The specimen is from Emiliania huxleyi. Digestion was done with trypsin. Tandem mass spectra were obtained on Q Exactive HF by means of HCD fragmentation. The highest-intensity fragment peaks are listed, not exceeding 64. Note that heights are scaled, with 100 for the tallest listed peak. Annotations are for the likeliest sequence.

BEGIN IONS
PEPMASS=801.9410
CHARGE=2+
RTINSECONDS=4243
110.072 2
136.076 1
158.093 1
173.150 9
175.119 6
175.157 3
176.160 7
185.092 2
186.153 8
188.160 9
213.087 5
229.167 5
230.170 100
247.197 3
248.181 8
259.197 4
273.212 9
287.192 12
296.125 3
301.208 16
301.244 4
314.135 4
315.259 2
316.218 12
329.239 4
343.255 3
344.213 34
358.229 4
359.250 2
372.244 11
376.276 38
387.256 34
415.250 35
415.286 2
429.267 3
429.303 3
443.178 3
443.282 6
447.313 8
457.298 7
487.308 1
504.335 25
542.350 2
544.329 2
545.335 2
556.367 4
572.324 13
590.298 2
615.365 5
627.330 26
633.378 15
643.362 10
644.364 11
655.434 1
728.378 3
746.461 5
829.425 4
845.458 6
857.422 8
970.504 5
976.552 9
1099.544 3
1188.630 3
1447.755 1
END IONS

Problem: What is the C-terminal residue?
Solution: K (lysine).

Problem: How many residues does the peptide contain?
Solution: Residues: 12.

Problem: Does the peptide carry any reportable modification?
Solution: Yes, this peptide has a TMT 6/10/11-plex tag on the N-terminus and a TMT 6/10/11-plex tag on K12.

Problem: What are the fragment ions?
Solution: internal-PD-CO at 185.09; internal-PD at 213.09; intact tag at 230.17; a1 at 259.20; b1 at 287.19; internal-PDT-H2O at 296.13; internal-PDT at 314.14; a2 at 316.22; b2 at 344.21; y1-NH3 at 359.25; y1 at 376.28; a3 at 387.26; b3 at 415.25; y2-H2O at 429.30; internal-PDTE at 443.18; y2 at 447.31; y3-NH3 at 487.31; y3 at 504.34; y4-H2O at 615.37; b5 at 627.33; y4 at 633.38; b6 at 728.38; y5 at 746.46; a7 at 829.43; b7 at 857.42; b8 at 970.50; y7 at 976.55; b9 at 1099.54; y9 at 1188.63

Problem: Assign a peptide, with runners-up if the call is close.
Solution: [TMT6plex]-GGAPDTELEGAK[TMT6plex]
How sure: 0.99
Other candidates: none

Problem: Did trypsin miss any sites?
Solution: No, none.